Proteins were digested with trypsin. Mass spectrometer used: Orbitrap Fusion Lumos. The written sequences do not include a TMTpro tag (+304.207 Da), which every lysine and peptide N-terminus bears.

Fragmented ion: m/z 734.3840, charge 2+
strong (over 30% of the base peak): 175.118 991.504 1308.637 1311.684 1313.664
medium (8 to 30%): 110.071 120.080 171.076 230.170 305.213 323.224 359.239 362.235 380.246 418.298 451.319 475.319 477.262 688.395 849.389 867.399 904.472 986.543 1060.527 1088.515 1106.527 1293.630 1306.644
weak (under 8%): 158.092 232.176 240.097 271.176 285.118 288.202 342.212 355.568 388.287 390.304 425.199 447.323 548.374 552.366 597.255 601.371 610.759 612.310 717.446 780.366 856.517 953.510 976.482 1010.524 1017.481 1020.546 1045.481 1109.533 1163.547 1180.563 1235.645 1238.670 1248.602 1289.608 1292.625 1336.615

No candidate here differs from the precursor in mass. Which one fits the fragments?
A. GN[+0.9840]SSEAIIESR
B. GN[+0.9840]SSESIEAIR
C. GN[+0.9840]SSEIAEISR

It's B: GN[+0.9840]SSESIEAIR.

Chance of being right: 99%
Fragment ions: [(991.504, "y9"), (175.118, "y1"), (477.262, "b2"), (359.239, "y3"), (362.235, "b1"), (305.213, "intact tag"), (688.395, "y6"), (1106.527, "y10"), (867.399, "b6"), (849.389, "b6-H2O"), (904.472, "y8"), (1088.515, "y10-H2O"), (271.176, "y2-NH3"), (1109.533, "b8"), (288.202, "y2"), (1180.563, "b9"), (158.092, "y1-NH3"), (780.366, "b5"), (601.371, "y5"), (342.212, "y3-NH3")]